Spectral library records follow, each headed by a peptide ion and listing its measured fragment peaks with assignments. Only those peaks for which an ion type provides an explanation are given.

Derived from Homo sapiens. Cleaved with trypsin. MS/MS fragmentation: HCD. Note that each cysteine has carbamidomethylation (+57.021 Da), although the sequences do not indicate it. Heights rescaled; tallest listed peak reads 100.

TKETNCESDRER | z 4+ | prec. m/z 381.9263
102.06 <27> immonium E
112.09 <8> immonium R-NH3
133.04 <17> immonium C(cam)
175.12 <33> y(1)
212.14 <4> b(2)-H2O
230.15 <11> b(2)
230.64 <42> y(3) 2+
288.15 <13> y(4) 2+
304.16 <18> y(2)
331.67 <100> y(5) 2+
359.20 <4> b(3)
387.18 <44> y(6)-H2O 2+
396.19 <45> y(6) 2+
442.23 <8> b(4)-H2O
460.25 <10> b(4)
467.69 <11> y(7)-NH3 2+
473.24 <3> internal KETN
476.20 <76> y(7) 2+
524.71 <15> y(8)-NH3 2+
533.23 <7> y(8) 2+
558.26 <10> y(4)-NH3
575.23 <6> y(9)-NH3 2+
583.75 <10> y(9) 2+
639.76 <12> y(10)-NH3 2+
645.30 <7> y(5)-NH3
648.28 <7> y(10) 2+
ID confidence: very high

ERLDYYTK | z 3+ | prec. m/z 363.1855
129.10 <14> y(1)-H2O
130.09 <8> y(1)-NH3
136.08 <100> immonium Y
147.11 <17> y(1)
206.12 <7> y(3) 2+
229.12 <1> internal LD
230.15 <9> y(2)-H2O
231.13 <1> y(2)-NH3
237.12 <4> internal YT-CO
248.16 <48> y(2)
248.63 <9> b(4)-H2O 2+
265.12 <3> internal YT
268.14 <10> b(2)-H2O
269.12 <4> b(2)-NH3
286.15 <5> b(2)
287.65 <6> y(4) 2+
299.14 <3> internal YY-CO
327.13 <1> internal YY
381.22 <16> b(3)-H2O
385.22 <1> internal RLD
393.21 <6> y(3)-H2O
399.24 <1> b(3)
411.22 <56> y(3)
479.75 <3> y(7) 2+
496.25 <64> b(4)-H2O
514.26 <41> b(4)
556.28 <2> y(4)-H2O
574.29 <14> y(4)
659.32 <20> b(5)-H2O
677.33 <15> b(5)
689.31 <4> y(5)
ID confidence: very high

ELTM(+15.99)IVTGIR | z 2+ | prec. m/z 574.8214
102.06 <6> a(1)
143.12 <9> internal GI-CO
158.09 <6> y(1)-NH3
171.11 <7> internal GI
175.12 <32> y(1)
185.17 <6> internal IV-CO
213.16 <4> internal IV
215.14 <61> a(2)
225.12 <13> b(2)-H2O
231.08 <10> internal TM(+15.99)-H2O
243.13 <14> b(2)
249.09 <28> internal TM(+15.99)
271.18 <4> y(2)-NH3
326.17 <21> b(3)-H2O
328.20 <5> y(3)-NH3
345.22 <22> y(3)
362.17 <9> internal LTM(+15.99)
429.24 <11> y(4)-NH3
446.27 <69> y(4)
473.21 <18> b(4)-H2O
545.34 <100> y(5)
658.42 <91> y(6)
741.46 <33> y(7)-CH4SO
805.46 <11> y(7)
842.51 <40> y(8)-CH4SO
906.51 <9> y(8)
ID confidence: very high